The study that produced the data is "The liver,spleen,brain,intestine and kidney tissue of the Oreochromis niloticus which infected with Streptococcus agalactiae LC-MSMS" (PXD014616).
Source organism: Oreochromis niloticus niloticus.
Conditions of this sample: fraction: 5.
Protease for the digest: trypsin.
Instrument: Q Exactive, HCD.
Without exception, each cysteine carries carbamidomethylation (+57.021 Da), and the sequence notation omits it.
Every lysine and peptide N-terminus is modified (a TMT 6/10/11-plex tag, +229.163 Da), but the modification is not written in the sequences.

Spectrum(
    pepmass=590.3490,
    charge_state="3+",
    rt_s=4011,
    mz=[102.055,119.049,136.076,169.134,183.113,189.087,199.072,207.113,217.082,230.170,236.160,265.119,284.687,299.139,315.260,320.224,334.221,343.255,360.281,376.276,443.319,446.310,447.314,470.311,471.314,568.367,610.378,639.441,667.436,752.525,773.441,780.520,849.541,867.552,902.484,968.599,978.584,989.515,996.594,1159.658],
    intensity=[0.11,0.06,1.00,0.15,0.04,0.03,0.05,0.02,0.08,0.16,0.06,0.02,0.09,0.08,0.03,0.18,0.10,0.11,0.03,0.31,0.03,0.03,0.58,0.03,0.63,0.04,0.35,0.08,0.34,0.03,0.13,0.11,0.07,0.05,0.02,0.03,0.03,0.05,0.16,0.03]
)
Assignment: LQPVISEYYAK 99%
Mods: only the fixed ones
Calculated mass: 1768.0177 Da
Error: +4.2 ppm
Matched intensity: 84%
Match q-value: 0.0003
Precursor neutral mass: 1768.025 Da
Fragment assignments: 102.055 [imm(E)], 136.076 [imm(Y)], 189.087 [int SE-CO], 199.072 [int SE-H2O], 217.082 [int SE], 230.170 [tag ion], 315.260 [a1], 343.255 [b1], 376.276 [y1], 443.319 [a2], 447.314 [y2], 471.314 [b2], 568.367 [b3], 610.378 [y3], 639.441 [a4], 667.436 [b4], 752.525 [a5], 773.441 [y4], 780.520 [b5], 849.541 [b6-H2O], 867.552 [b6], 902.484 [y5], 968.599 [a7], 978.584 [b7-H2O], 989.515 [y6], 996.594 [b7], 1159.658 [b8]